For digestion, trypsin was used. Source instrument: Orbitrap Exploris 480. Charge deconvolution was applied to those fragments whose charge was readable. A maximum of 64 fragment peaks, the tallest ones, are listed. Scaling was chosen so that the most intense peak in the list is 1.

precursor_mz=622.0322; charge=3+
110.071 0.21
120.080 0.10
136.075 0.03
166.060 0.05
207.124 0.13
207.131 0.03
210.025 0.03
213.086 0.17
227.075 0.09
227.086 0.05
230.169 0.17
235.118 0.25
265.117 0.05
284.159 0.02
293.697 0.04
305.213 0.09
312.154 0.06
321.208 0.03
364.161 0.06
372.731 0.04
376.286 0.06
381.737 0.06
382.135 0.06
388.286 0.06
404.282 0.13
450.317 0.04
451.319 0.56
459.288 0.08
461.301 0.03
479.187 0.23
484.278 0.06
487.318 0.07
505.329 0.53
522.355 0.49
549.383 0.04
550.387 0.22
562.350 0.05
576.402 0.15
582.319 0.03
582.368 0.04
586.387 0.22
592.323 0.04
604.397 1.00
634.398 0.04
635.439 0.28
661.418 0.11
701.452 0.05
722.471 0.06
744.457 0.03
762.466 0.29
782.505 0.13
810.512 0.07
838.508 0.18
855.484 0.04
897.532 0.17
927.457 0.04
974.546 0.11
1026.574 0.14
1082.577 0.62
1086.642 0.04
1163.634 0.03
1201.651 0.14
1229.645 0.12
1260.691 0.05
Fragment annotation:
mz,ion
451.32,y1 +K[TMTpro]
522.36,y2 +A
635.44,y3 +L
782.51,y4 +F
897.53,y5 +D
1026.57,y6 +E
1163.63,y7 +H
582.32,y7 2+
1260.69,y8 +P
404.28,b1 +[TMTpro]-V
505.33,b2 +T
604.40,b3 +V
701.45,b4 +P
838.51,b5 +H
484.28,b6 2+ +E
1082.58,b7 +D
1229.65,b8 +F
487.32,b2-H2O
586.39,b3-H2O
376.29,a1
576.40,a3
810.51,a5
1201.65,a8
207.12,internal PH-CO
235.12,internal PH
364.16,internal PHE
382.14,internal HED
479.19,internal PHED
110.07,immonium H
120.08,immonium F
305.21,tag ion
Likeliest peptide: [TMTpro]-VTVPHEDFLAK[TMTpro] (near certain, 99%)
PTMs: a TMTpro tag on the N-terminus and a TMTpro tag on K11
Mass error: -0.2 ppm
Intensity explained: 74%
Cleavages seen: 10 of 10
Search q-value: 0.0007
Measured neutral mass: 1863.075 Da